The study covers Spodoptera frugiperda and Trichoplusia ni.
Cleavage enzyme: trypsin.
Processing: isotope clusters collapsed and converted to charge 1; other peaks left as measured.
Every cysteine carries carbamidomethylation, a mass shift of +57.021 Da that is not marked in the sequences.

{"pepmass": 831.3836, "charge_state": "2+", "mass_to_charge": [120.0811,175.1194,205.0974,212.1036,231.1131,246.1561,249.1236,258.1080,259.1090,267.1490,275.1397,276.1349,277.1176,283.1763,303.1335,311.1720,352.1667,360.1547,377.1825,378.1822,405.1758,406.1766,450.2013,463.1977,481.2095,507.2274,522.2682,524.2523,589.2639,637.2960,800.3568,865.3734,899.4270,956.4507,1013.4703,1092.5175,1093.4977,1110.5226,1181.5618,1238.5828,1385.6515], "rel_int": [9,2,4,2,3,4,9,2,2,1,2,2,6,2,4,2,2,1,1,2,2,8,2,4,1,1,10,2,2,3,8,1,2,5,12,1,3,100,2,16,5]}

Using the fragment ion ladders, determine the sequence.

For the precursor at m/z 831.3836 in charge state 2+, the neutral mass is 1660.753 Da.

Take water plus a proton (19.018) as the start and read the y series from the C-terminus:
y1 175.1194: +156.1016 = R
y2 246.1561: +71.0367 = A
y4 522.2682: +276.1121 = a gap, perhaps E + F
y5 637.2960: +115.0278 = D
y6 800.3568: +163.0608 = Y
y7 899.4270: +99.0702 = V
y8 956.4507: +57.0237 = G
y9 1013.4703: +57.0196 = G
y10 1110.5226: +97.0523 = P
y11 1181.5618: +71.0392 = A
y12 1238.5828: +57.0210 = G
y13 1385.6515: +147.0687 = F
Delta (MH+ - last y): 276.11 = a gap, perhaps E + F

With a proton (1.007) as the starting point, the b ladder from the N-terminus reads:
b2 277.1176: +276.1103 = a gap, perhaps E + F
b4 481.2095: +204.0919 = a gap, perhaps F + G

The steps fix <276.1103>FGAPGGVYD<276.1121>AR, where a mass stands for residues that they leave open.

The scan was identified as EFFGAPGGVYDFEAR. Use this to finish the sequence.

276.1103 Da is EF, whose residues add up to 276.111.
276.1121 Da is FE, whose residues add up to 276.111.
Whole peptide: calculated 1660.752 Da, measured 1660.753.

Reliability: confident
Peak labels: F immonium = 120.0811, y1 = 175.1194, internal FG = 205.0974, internal PGG = 212.1036, y2 = 246.1561, a2 = 249.1236, b2-H2O = 259.1090, internal FGA = 276.1349, b2 = 277.1176, internal PGGV = 311.1720, internal FFG = 352.1667, internal GGVY = 377.1825, b3-H2O = 406.1766, b4-H2O = 463.1977, b4 = 481.2095, y4 = 522.2682, internal PGGVYD = 589.2639, y5 = 637.2960, y6 = 800.3568, y7 = 899.4270, y8 = 956.4507, y9 = 1013.4703, y10-H2O = 1092.5175, y10-NH3 = 1093.4977, y10 = 1110.5226, y11 = 1181.5618, y12 = 1238.5828, y13 = 1385.6515